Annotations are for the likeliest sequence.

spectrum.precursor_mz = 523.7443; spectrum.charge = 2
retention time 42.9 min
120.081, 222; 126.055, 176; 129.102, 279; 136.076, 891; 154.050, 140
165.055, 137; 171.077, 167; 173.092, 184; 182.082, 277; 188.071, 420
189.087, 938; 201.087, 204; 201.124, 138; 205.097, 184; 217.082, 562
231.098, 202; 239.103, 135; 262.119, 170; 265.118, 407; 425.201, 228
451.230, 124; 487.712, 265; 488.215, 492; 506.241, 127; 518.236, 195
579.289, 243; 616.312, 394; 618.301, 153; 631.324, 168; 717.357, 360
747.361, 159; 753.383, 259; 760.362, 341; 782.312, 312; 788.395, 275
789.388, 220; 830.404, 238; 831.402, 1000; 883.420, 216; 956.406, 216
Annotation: 205.097 = y1; 262.119 = y2; 488.215 = y4; 616.312 = y5; 717.357 = y6; 788.395 = y7; 231.098 = a2
Assignment: EEATKPEGW 99%
PTMs: none
Calculated monoisotopic mass: 1045.4716 Da
Precursor error: +2.3 ppm
Intensity explained: 18%
Cleavages seen: 6 of 8
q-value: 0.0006
Protein: Calnexin (CANX, P27824)
Residues: 315-323
Protein's organism: Homo sapiens
Order not shown by the fragments: P6-E7
Likely co-fragmented peptide: SEAEIHQSF, charge 2, m/z 524.24; its peaks: 217.082 = b2; 518.236 = y4; 631.324 = y5; 760.362 = y6; 831.402 = y7

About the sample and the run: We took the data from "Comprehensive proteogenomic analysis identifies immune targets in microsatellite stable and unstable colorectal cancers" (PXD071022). Material from Homo sapiens was analysed. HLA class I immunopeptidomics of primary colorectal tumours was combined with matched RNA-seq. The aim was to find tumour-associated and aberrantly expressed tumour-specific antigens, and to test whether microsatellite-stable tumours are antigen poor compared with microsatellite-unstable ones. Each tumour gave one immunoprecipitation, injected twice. Experimental condition: material: primary tumor tissue (large intestine); clinical group: colorectal adenocarcinoma; extract: HLA class I peptides (W6/32 immunoprecipitation). No enzymatic digestion preceded the measurement of these peptides. The experiment used Orbitrap Ascend as its mass spectrometer.